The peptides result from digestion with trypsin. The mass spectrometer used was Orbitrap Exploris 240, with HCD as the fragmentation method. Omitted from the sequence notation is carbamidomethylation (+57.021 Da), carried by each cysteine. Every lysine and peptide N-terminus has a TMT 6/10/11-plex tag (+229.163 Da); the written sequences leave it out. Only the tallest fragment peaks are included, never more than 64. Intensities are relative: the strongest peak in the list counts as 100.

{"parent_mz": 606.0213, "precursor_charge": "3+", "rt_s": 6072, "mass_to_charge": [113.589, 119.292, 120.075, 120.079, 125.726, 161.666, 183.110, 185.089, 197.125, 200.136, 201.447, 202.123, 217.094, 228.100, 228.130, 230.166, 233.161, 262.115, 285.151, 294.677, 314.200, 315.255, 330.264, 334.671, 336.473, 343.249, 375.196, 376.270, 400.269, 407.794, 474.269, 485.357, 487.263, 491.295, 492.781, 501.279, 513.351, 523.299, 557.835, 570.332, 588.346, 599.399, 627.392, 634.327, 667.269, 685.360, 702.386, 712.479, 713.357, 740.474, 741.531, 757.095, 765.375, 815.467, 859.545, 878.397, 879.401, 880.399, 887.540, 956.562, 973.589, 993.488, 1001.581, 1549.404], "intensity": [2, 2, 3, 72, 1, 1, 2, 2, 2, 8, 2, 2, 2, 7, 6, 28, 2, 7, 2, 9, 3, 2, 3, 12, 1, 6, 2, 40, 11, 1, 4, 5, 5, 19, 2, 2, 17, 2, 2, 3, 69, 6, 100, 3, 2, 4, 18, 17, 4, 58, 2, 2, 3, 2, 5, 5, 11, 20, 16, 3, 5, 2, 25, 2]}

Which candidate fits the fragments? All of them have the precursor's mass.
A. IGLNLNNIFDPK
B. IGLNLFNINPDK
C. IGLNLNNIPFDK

Chosen: B (IGLNLFNINPDK).

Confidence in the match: firm, 99%
Peaks accounted for: 627.392 (b4), 120.079 (imm(F)), 588.346 (y3), 740.474 (b5), 376.270 (y1), 230.166 (tag ion), 1001.581 (b7), 491.295 (y2), 702.386 (y4), 712.479 (a5), 513.351 (b3), 887.540 (b6), 400.269 (b2), 294.677 (y3^2), 200.136 (LN-CO internal), 262.115 (FN internal), 599.399 (a4), 228.130 (LN internal), 343.249 (b1), 973.589 (a7), 859.545 (a6), 485.357 (a3), 685.360 (y4-NH3), 474.269 (y2-NH3), 570.332 (y3-H2O), 375.196 (NLF internal), 315.255 (a1), 815.467 (y5), 285.151 (GLN internal)